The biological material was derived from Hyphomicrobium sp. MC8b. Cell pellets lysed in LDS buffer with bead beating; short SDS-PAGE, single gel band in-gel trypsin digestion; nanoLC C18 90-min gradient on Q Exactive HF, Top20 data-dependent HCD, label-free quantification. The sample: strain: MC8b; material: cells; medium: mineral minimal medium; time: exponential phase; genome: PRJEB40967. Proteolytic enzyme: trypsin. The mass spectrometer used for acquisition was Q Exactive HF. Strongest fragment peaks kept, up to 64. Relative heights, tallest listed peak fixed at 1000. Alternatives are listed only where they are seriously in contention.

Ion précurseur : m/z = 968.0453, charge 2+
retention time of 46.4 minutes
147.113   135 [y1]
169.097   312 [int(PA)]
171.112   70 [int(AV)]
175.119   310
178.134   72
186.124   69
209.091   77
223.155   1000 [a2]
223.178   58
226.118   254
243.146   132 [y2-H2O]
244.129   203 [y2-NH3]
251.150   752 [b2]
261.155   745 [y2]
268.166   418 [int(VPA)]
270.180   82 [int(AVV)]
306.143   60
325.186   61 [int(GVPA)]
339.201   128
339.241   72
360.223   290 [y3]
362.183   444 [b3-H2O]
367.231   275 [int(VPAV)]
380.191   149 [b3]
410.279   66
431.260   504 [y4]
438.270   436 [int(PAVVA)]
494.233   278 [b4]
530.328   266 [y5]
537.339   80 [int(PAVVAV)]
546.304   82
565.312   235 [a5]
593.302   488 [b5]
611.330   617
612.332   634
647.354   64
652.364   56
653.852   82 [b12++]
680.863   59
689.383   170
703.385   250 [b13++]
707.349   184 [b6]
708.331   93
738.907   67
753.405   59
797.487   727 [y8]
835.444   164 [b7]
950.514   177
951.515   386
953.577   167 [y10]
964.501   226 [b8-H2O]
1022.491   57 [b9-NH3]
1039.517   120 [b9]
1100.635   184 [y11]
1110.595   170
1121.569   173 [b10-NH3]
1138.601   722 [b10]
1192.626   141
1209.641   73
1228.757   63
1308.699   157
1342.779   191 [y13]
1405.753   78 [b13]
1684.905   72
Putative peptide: HIENVNKFGVPAVVAVNK, probability 99%
Formula: C88H143N25O24; Theoretical neutral mass: 1934.0738 Da; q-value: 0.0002; Order not shown by the fragments: H1-I2, P11-A12